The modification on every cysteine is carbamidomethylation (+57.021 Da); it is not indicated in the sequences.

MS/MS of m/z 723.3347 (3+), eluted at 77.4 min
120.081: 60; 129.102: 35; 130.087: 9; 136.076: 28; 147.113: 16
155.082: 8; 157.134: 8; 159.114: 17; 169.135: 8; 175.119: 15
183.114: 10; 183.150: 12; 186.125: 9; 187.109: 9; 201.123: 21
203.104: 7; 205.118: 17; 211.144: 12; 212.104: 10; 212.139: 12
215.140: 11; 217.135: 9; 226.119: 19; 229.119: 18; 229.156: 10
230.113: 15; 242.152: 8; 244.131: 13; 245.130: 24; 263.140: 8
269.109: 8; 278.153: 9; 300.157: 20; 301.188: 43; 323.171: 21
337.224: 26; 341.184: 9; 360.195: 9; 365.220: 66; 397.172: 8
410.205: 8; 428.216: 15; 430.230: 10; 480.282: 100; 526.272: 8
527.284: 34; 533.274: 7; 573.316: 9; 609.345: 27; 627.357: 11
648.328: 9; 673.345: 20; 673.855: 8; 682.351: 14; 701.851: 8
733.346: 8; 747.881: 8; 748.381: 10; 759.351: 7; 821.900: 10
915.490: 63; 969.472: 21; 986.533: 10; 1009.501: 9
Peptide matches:
1) LDM[+15.9949]EAFDHAIYIDTSEPGK	0.60
2) LDMEAYDHAIYIDTSEPGK	0.20
Marked peaks under the best match:
imm F	120.081
y3	301.188
y1-H2O	129.102
imm Y	136.076
a2	201.123
b2	229.119
y1	147.113
y4	430.230
y9	1009.501
y2-H2O	186.125
y1-NH3	130.087
y2-NH3	187.109
y7	733.346

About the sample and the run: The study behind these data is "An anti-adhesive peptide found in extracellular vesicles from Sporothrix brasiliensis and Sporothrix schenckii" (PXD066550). The sample was prepared from Sporothrix sp. Extracellular vesicles were isolated from two sporotrichosis agents, Sporothrix brasiliensis and Sporothrix schenckii, grown on solid medium, and their protein cargo was characterised by label-free proteomics to find shared and species-specific components. Three biological replicates per species were run, mostly in technical duplicate. Proteolytic enzyme: trypsin. Instrument: Orbitrap Exploris 480; fragmentation: HCD.